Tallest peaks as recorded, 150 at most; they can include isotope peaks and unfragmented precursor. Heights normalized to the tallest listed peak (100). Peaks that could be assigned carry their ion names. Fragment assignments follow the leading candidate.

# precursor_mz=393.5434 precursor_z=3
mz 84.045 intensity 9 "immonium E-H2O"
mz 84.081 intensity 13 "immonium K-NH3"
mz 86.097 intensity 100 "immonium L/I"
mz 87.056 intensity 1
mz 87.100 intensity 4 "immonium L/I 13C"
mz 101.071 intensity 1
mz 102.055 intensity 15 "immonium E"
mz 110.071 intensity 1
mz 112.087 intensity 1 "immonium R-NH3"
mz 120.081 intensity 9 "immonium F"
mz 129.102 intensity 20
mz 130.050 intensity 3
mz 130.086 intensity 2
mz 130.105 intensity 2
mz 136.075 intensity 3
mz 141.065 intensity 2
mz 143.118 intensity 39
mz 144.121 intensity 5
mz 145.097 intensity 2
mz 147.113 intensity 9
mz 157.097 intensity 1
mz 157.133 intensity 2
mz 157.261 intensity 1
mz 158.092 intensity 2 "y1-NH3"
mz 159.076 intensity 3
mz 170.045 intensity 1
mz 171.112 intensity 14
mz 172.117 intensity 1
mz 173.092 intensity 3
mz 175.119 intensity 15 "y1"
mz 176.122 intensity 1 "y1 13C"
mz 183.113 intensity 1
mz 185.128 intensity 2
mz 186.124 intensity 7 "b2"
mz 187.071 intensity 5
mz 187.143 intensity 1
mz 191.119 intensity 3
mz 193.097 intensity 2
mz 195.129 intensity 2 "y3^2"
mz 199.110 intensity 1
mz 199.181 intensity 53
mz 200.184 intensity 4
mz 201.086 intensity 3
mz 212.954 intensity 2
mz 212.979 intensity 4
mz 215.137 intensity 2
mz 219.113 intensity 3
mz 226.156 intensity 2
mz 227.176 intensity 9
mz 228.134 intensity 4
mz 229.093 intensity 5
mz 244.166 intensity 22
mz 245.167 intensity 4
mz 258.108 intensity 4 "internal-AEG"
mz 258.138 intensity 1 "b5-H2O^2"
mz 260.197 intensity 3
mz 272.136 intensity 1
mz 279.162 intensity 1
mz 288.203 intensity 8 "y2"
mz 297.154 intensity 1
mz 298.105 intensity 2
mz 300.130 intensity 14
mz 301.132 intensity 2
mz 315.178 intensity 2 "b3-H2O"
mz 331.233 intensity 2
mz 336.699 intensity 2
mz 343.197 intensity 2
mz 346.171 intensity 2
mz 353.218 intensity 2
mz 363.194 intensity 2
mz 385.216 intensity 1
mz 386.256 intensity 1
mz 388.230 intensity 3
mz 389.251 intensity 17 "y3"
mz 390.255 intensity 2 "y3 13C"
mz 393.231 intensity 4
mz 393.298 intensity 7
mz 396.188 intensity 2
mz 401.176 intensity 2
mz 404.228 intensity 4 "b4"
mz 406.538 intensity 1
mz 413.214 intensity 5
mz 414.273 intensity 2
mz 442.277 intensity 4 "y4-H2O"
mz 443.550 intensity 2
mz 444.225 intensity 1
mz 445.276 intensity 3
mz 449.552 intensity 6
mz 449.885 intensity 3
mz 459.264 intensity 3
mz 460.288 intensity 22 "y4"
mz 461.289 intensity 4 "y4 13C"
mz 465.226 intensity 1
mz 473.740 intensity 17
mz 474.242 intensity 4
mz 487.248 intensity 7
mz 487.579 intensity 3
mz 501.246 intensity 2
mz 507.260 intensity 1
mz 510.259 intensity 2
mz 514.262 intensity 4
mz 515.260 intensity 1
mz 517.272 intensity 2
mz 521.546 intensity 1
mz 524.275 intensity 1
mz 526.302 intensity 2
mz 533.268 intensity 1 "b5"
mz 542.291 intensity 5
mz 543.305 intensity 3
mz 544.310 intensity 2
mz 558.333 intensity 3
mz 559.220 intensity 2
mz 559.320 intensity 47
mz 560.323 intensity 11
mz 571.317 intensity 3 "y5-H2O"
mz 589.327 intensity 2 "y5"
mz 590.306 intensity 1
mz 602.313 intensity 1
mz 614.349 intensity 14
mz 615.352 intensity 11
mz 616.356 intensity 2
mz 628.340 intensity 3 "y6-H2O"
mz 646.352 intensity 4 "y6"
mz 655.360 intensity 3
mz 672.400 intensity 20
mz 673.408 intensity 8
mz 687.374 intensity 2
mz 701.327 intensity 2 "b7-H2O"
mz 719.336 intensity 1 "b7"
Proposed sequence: GKFAEGEATLR
How sure: very strong, 99%
Calculated mass: 1177.6091 Da
Explained intensity: 34%
Backbone bonds with an ion: 8 of 10
Source protein: Glutamine--tRNA ligase (QARS1, Q3MHH4)
Location: 393-403
Measured neutral mass: 1177.608 Da
Probable second peptide in the scan: LINNAIK (2+), giving y1 147.113, b2 227.176, y2 260.197, y3 331.233, y4 445.276, b5 526.302, y5 559.320, y6 672.400

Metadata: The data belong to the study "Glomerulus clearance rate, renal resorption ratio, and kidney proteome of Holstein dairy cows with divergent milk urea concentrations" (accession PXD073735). The sample originates from Bos taurus. The sample: strain: German Holstein; material: kidney cortex and medulla; medium: total mixed ration, 15% crude protein. Peptides were generated by digestion with trypsin. Instrument: Q Exactive HF.